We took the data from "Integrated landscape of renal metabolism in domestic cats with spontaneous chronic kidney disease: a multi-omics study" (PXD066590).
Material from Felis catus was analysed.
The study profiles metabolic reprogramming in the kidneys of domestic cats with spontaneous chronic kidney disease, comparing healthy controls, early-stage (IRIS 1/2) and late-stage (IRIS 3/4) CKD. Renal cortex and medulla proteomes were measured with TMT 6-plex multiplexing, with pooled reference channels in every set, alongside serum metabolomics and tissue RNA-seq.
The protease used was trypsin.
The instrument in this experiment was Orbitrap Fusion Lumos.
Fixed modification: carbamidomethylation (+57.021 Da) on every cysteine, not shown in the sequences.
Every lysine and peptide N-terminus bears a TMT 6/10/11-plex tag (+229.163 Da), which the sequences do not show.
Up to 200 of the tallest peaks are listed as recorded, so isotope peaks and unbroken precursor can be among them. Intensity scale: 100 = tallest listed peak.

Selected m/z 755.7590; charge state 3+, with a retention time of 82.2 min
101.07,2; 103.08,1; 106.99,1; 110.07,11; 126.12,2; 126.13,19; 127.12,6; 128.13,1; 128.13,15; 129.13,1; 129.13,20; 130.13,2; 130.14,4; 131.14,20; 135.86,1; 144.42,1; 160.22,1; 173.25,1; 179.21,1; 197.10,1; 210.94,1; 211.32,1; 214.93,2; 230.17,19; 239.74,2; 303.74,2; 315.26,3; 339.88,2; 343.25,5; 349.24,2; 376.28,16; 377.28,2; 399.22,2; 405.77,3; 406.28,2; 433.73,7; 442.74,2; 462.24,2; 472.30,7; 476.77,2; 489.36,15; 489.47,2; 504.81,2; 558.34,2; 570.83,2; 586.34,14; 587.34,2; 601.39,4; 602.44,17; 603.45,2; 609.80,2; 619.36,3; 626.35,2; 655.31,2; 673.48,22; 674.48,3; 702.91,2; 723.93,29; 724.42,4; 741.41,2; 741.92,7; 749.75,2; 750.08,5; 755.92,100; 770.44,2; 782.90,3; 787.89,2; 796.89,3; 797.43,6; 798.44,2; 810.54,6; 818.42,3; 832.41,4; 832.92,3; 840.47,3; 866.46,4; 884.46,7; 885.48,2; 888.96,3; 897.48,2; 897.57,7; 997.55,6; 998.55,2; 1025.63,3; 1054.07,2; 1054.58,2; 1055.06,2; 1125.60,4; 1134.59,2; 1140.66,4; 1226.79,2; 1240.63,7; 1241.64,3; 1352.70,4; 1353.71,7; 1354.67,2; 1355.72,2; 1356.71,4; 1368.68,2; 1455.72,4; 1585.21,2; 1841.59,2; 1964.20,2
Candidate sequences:
1) IENPNSLQDQSHALLK, probability 99%
Modifications: only the fixed ones | Molecular formula: C93[13C]8H167N25[15N]2O31 | Precursor mass error: +0.9 ppm | Explained intensity: 58% | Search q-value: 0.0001 | Organism: Felis catus | Residues the ladder does not order: P4-N5
Peak identities: imm Q = 101.07, imm H = 110.07, reporter ion = 126.12, reporter ion = 126.13, reporter ion = 127.12, reporter ion = 128.13, reporter ion = 128.13, reporter ion = 129.13, reporter ion = 129.13, reporter ion = 130.13, reporter ion = 130.14, reporter ion = 131.14, whole tag = 230.17, a1 = 315.26, b1 = 343.25, y1 = 376.28, y1 iso1 = 377.28, y5^2 = 405.77, y5^2 iso1 = 406.28, b2 = 472.30, y2 = 489.36, y7-NH3^2 = 504.81, a3 = 558.34, y8^2 = 570.83, b3 = 586.34, y3 = 602.44, y3 iso1 = 603.45, y9-NH3^2 = 626.35, y4 = 673.48, y4 iso1 = 674.48, p-H2O^3 = 749.75, p-NH3^3 = 750.08, b12-H2O^2 = 787.89, b12^2 = 796.89, b5 = 797.43, b5 iso1 = 798.44, y5 = 810.54, b13^2 = 832.41, b13^2 iso1 = 832.92, y13^2 = 840.47, b6-H2O = 866.46, b6 = 884.46, b14^2 = 888.96, y14^2 = 897.48, y6 = 897.57, b7 = 997.55, b7 iso1 = 998.55, y7 = 1025.63, b8 = 1125.60, y8 = 1140.66, b9 = 1240.63, b9 iso1 = 1241.64, b10 = 1368.68, b11 = 1455.72